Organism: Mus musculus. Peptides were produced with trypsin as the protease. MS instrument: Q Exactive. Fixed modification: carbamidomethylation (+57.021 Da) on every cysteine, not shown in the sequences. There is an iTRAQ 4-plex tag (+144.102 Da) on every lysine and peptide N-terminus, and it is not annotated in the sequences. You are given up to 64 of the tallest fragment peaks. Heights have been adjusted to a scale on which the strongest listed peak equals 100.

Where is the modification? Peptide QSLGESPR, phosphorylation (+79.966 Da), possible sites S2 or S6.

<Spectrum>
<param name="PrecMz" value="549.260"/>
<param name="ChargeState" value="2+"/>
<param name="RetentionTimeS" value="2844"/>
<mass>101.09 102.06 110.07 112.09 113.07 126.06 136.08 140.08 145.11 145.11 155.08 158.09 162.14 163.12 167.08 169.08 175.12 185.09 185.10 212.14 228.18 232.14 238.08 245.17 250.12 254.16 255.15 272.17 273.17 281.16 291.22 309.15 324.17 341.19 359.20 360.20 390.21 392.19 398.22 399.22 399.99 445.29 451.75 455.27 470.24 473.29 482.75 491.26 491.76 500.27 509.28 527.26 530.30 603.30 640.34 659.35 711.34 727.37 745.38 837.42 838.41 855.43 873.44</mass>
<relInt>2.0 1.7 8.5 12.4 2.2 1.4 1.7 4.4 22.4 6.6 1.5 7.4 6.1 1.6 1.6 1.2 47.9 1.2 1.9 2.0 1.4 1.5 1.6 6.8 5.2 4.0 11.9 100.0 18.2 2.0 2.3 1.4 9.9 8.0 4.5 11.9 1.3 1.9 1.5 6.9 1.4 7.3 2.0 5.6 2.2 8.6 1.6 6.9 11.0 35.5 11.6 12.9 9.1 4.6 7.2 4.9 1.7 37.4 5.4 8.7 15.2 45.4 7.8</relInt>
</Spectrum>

Result: site S6, QSLGES[Phospho]PR. Supporting ion data: b2 at 360.20, b3 at 473.29 and b4 at 530.30. Fit: S6, not S2.

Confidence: 99%
Peaks accounted for: 102.06: immonium E | 112.09: immonium R-NH3 | 145.11: cleaved tag | 158.09: y1-NH3 | 175.12: y1 | 245.17: a1 | 254.16: y2-H2O | 255.15: y2-NH3 | 272.17: y2 | 273.17: b1 | 341.19: y3-H3PO4 | 360.20: b2 | 445.29: a3 | 455.27: b3-H2O | 470.24: y4-H3PO4 | 473.29: b3 | 500.27: precursor-H3PO4^2+ | 527.26: y5-H3PO4 | 530.30: b4 | 640.34: y6-H3PO4 | 659.35: b5 | 727.37: y7-H3PO4